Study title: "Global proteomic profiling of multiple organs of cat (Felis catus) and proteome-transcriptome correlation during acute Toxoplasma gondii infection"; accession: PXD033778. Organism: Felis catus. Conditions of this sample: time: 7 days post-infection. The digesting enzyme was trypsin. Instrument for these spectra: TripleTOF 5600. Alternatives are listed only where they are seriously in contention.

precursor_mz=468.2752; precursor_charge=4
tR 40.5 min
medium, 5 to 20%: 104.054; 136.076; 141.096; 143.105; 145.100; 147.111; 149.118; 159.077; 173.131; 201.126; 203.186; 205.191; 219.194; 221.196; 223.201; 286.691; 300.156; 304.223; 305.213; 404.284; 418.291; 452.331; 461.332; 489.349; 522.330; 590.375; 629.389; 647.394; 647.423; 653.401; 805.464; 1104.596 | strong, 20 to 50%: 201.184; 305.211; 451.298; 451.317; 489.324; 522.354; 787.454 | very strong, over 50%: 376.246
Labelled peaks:
mz,ion
451.317,y1+
522.354,y2+
653.401,y3+
376.246,b1+
489.324,b2+
590.375,b3+
647.394,b4+
805.464,b6+
1104.596,b9+
629.389,b4-H2O+
787.454,b6-H2O+
461.332,a2+
104.054,immonium M
305.211,tag ion
Likeliest peptide: (itraq8)-AITGASLADIMAK(itraq8)
Match probability: 99%
Modifications: an iTRAQ 8-plex tag on the N-terminus and an iTRAQ 8-plex tag on K13
Molecular formula: C68[13C]14H144N20[15N]2O24S
Calculated monoisotopic mass: 1869.0855 Da
Bonds covered: 9 of 12
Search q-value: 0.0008
Precursor neutral mass: 1869.072 Da
Order not shown by the fragments: A5-S6, L7-D9